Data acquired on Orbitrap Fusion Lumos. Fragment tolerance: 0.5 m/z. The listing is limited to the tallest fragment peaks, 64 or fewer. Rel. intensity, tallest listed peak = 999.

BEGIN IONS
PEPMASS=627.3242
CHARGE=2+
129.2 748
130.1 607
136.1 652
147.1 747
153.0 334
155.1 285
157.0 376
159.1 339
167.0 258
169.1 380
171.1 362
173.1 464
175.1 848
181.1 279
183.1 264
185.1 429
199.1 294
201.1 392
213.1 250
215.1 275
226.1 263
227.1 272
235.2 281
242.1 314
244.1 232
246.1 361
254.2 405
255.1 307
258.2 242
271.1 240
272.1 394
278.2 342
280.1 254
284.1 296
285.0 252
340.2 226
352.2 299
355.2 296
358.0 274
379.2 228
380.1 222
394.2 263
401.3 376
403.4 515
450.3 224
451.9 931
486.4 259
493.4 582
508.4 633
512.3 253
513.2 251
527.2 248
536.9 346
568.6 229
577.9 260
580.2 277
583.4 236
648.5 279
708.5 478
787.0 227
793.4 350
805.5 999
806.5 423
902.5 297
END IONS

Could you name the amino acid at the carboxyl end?
That is arginine (R).

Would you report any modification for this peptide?
Yes, record phosphorylation on T3.

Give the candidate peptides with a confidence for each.
LGT[Phospho]PPSLPHVR
Estimated confidence: very high, 99%
Alternatives: none

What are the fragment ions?
y7 at 805.5, y8++ at 451.9, y1 at 175.1, y4 at 508.4, y9-H3PO4++ at 493.4, y7++ at 403.4, y6 at 708.5, y7 M+1 at 806.5, b3-H3PO4 at 254.2, y1-H2O at 157.0, b2 at 171.1, b2-H2O at 153.0, b3 at 352.2, y8 at 902.5, b7-H3PO4 at 648.5, y3-NH3 or y7-H2O++ at 394.2

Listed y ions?
y1, y4, y6, y7 and y8.

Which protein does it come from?
Ubiquitin carboxyl-terminal hydrolase 33 (Usp33, Q8R5K2), residues 96 to 106.